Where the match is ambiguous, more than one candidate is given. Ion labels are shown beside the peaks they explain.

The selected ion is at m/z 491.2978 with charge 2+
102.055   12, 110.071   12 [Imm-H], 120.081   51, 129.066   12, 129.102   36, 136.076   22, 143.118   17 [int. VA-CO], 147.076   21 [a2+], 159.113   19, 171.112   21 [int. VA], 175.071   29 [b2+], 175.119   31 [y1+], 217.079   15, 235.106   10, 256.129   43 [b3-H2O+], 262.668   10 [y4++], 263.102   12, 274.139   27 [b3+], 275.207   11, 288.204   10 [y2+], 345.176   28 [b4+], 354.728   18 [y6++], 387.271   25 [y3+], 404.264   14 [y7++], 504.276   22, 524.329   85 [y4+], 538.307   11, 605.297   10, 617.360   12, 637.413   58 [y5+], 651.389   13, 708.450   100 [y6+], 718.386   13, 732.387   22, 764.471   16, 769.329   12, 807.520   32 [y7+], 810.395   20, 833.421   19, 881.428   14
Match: SSVALHVLR, probability 99%
Theoretical neutral mass: 980.5767 Da; Precursor mass error: +4.4 ppm; Bonds covered: 7 of 8; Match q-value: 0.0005; Neutral mass: 980.581 Da; Cleavage: one end was not made by the enzyme; Residues whose order the peaks leave open: none

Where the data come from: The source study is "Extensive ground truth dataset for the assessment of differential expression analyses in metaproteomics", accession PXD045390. Protein cleavage by trypsin. Acquisition: HCD on Orbitrap Exploris 480.